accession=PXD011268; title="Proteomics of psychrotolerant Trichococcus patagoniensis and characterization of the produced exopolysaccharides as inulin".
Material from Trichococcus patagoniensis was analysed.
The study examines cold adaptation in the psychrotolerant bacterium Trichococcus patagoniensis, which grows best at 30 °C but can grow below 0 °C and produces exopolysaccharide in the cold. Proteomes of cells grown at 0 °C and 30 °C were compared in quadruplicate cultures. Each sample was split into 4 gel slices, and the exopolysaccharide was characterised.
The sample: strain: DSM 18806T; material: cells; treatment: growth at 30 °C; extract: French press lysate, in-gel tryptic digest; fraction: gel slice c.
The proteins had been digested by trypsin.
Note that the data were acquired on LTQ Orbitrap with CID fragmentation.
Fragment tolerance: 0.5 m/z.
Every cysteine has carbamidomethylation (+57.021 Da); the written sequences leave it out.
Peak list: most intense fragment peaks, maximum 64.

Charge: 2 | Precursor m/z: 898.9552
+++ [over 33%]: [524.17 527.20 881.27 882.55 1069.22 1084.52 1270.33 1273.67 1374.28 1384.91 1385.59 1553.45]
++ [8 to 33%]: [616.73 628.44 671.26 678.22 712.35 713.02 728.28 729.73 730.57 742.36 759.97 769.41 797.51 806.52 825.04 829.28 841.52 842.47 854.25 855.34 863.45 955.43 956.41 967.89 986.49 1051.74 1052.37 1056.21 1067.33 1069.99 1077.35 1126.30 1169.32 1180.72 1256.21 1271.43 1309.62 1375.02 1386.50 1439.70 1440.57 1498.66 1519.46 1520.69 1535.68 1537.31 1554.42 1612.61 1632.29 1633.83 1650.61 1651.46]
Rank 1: ALNIDWENLGFTYIK
ID confidence: fairly confident, 90%
Mods: none
Chemical formula: C85H125N19O24
Theoretical neutral mass: 1795.9145 Da
Cleavages seen: 12 of 14
Source protein: Branched-chain-amino-acid aminotransferase (C8U37_1301, A0A2T5I8S7)
Residues the ladder does not order: T12-I14
Peaks accounted for: 524.17 -> y4, 671.26 -> y5, 728.28 -> y6, 841.52 -> y7, 955.43 -> y8, 1084.52 -> y9, 1270.33 -> y10, 1385.59 -> y11, 1498.66 -> y12, 1612.61 -> y13, 863.45 -> y14++, 527.20 -> b5, 713.02 -> b6, 1069.22 -> b9, 1126.30 -> b10, 1273.67 -> b11, 1650.61 -> b14, 1067.33 -> y9-NH3, 1052.37 -> b9-NH3, 1519.46 -> b13-H2O, 1633.83 -> b14-NH3, 1271.43 -> y10 isotope, 1386.50 -> y11 isotope, 1651.46 -> b14 isotope